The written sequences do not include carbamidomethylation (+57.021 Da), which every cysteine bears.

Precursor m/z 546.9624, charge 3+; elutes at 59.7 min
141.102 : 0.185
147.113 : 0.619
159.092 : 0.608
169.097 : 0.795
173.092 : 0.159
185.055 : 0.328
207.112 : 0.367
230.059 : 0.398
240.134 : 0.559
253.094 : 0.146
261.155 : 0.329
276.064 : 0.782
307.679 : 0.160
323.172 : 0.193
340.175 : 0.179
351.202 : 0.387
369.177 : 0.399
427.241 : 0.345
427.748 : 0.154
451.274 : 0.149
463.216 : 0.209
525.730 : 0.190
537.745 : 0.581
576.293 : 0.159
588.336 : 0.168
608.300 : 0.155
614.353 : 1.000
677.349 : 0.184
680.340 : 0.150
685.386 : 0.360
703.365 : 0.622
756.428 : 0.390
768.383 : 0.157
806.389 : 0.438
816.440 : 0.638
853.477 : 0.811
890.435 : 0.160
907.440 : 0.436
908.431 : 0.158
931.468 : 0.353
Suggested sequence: APAATTTTAPAAPAAEVK, probability 0.90
PTMs: none; Monoisotopic mass: 1637.8625 Da; Backbone bonds with an ion: 7 of 17; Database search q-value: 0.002; Taxon: Bdellovibrio bacteriovorus; Peptide ends: one end was not made by the enzyme; Residues the ladder does not order: A1-P2, A4-A9, P13-V17
Ions assigned: 141.102 is a2 | 147.113 is y1 | 169.097 is b2 | 240.134 is b3 | 307.679 is y6²⁺ | 369.177 is int PAAE | 427.241 is y9²⁺ | 614.353 is y6 | 685.386 is y7 | 756.428 is y8 | 768.383 is b9-H2O | 853.477 is y9

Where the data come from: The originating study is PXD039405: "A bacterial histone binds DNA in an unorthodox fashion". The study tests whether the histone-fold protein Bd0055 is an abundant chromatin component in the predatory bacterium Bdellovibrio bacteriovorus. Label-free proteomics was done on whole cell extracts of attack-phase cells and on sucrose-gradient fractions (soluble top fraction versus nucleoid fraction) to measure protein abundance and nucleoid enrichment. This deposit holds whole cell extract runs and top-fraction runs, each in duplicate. Recorded for this sample: organism: Bdellovibrio bacteriovorus; material: cells; extract: whole cell extract; method: Q Exactive, HCD, 120 min gradient. Cleaved with trypsin. The technique used to fragment the peptides was HCD.